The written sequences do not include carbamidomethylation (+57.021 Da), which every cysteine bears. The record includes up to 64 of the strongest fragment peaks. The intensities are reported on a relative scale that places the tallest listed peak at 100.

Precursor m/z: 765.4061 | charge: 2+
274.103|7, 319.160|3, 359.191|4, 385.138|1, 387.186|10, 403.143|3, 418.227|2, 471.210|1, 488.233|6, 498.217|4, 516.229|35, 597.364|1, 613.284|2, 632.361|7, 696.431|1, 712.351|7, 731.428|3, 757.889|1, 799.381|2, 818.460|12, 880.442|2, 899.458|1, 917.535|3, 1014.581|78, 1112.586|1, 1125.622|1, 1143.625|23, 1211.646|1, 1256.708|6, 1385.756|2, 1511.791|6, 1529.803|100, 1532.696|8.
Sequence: SGEIEPVSVK[hydroxyisobutyryl]VGDK
Confidence in the match: 90%
Next best: none in contention
Mods: hydroxyisobutyrylation on K10
Error: -0.5 ppm
Matched intensity: 93%
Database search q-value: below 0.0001
Residues whose order the peaks leave open: S1-G2, G12-K14
Identified fragments: 319.160 y3, 418.227 y4, 632.361 y5, 731.428 y6, 818.460 y7, 917.535 y8, 1014.581 y9, 1143.625 y10, 1256.708 y11, 1385.756 y12, 274.103 b3, 387.186 b4, 516.229 b5, 613.284 b6, 712.351 b7, 799.381 b8, 1112.586 b10, 1211.646 b11, 1125.622 y10-H2O, 498.217 b5-H2O, 880.442 b9-H2O, 359.191 a4, 488.233 a5, 1529.803 p, 696.431 int PVSVK[hydroxyisobutyryl]V

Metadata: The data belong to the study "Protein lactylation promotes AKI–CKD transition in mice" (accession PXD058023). Species sampled: Mus musculus. Experimental condition: material: kidney. Peptides were generated by digestion with trypsin. For these measurements the instrument was timsTOF Pro. Fragments with a clear isotope pattern were recalculated as singly charged ions.